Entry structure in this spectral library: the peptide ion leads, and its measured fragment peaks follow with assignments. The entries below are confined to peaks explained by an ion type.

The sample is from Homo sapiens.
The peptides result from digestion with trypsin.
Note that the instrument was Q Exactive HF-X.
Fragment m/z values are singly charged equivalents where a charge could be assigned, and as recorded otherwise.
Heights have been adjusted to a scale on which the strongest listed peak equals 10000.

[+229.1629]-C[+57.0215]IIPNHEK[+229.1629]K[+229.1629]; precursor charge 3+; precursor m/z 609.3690
102.05 530 "imm(E)"
110.07 3412 "imm(H)"
133.04 362 "imm(C(cam))"
230.17 10000 "whole tag"
362.21 934 "a1"
376.28 3008 "y1"
390.20 2869 "b1"
475.29 1002 "a2"
503.29 2828 "b2"
616.37 2226 "b3"
733.53 689 "y2"
827.47 728 "b5"
999.64 682 "y4"
1210.73 3225 "y6"
Match probability: 0.99

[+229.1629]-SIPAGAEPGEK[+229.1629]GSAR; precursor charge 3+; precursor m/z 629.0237
102.06 621 "imm(E)"
175.12 1695 "y1"
226.12 332 "PAG internal"
230.17 4186 "whole tag"
289.21 459 "a1"
297.16 385 "PAGA internal"
317.20 3553 "b1"
402.29 2010 "a2"
412.28 452 "b2-H2O"
426.20 393 "PAGAE internal"
527.34 453 "b3"
598.38 262 "b4"
655.40 1394 "b5"
726.44 1421 "b6"
747.47 1073 "y5"
855.48 804 "b7"
1013.56 1501 "y8-NH3"
1030.59 10000 "y8"
1287.69 589 "y11"
1358.73 373 "y12"
1455.78 7486 "y13"
Match probability: 0.99